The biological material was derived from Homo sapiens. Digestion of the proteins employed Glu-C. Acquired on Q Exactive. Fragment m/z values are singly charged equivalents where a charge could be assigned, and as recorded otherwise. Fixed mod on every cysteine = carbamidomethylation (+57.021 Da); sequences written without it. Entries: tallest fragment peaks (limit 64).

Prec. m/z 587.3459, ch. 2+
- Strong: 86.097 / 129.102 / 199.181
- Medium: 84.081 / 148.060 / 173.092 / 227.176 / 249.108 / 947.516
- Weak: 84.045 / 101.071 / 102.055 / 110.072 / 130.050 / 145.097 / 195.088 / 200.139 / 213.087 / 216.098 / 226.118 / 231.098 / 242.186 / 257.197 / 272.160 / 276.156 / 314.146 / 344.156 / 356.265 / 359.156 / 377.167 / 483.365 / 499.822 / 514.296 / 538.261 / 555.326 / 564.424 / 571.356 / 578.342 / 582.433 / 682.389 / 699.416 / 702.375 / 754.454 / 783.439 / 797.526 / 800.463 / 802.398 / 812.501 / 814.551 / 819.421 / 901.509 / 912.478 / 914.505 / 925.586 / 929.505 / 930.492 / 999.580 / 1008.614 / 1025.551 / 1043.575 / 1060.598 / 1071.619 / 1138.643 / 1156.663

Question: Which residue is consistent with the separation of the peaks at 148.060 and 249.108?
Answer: Subtraction gives 101.048, which matches the residue mass of threonine (T) (101.048).

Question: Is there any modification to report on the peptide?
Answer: Nope.

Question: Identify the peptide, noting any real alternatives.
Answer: ILKKVSQQTE
Match probability: 0.99

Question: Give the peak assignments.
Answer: 84.045 is imm E-18, 84.081 is imm K-17, 86.097 is imm L/I, 101.071 is imm Q, 102.055 is imm E, 130.050 is y1-18, 148.060 is y1, 199.181 is a2, 216.098 is internal SQ, 227.176 is b2, 231.098 is y2-18, 242.186 is internal LK, 249.108 is y2, 257.197 is internal KK, 344.156 is internal SQQ, 356.265 is internal KKV, 359.156 is y3-18, 377.167 is y3, 483.365 is b4, 564.424 is b5-18, 578.342 is prec-18^2+, 582.433 is b5, 797.526 is b7, 802.398 is y7-17, 819.421 is y7, 925.586 is b8, 929.505 is y8-18, 930.492 is y8-17, 947.516 is y8, 1008.614 is b9-18, 1043.575 is y9-17, 1060.598 is y9

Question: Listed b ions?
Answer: b2, b4, b5, b7 and b8.

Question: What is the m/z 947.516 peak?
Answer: The m/z 947.516 peak is y8, meaning the last 8 residues (KKVSQQTE), charge 1+.